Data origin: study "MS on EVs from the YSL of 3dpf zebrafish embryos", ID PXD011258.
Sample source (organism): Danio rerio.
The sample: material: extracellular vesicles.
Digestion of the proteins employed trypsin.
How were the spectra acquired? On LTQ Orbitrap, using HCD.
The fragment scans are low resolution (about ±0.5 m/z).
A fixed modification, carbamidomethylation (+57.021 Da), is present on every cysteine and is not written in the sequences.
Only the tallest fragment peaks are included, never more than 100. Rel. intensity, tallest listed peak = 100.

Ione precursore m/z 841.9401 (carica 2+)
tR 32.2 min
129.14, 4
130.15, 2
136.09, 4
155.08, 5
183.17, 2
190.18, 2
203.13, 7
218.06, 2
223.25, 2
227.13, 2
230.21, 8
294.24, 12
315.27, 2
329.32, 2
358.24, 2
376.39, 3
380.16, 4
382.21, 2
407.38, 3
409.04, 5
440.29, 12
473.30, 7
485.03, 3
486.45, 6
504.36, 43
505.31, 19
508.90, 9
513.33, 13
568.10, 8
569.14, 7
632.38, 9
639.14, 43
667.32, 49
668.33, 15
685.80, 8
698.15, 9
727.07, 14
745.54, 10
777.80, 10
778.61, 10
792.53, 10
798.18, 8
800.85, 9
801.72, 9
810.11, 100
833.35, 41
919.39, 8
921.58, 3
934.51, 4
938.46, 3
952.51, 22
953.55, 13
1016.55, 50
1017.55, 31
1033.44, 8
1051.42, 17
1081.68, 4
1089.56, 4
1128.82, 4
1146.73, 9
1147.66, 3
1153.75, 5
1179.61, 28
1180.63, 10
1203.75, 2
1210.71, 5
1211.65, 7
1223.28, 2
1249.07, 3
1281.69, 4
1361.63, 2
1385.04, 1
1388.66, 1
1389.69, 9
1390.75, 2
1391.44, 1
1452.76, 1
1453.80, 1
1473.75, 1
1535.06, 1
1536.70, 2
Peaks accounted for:
294.24 y2
407.38 y3
504.36 y4
632.38 y5
745.54 y6
919.39 y8
1016.55 y9
508.90 y9++
1153.75 y10
1210.71 y11
1281.69 y12
727.07 y14++
792.53 y15++
473.30 b5
667.32 b7
938.46 b10
1051.42 b11
1179.61 b12
639.14 b13++
1389.69 b14
1536.70 b15
129.14 y1-H2O
513.33 b6-NH3
921.58 b10-NH3
1033.44 b11-H2O
203.13 a2
505.31 y4 iso1
668.33 b7 iso1
1017.55 y9 iso1
1180.63 b12 iso1
1390.75 b14 iso1
First choice: VMGNAGHPSSLKPIM(ox)K [very strong]
PTMs: oxidation on M15 | Calculated monoisotopic mass: 1681.8644 Da | Explained intensity: 55% | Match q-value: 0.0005 | Precursor neutral mass: 1681.866 Da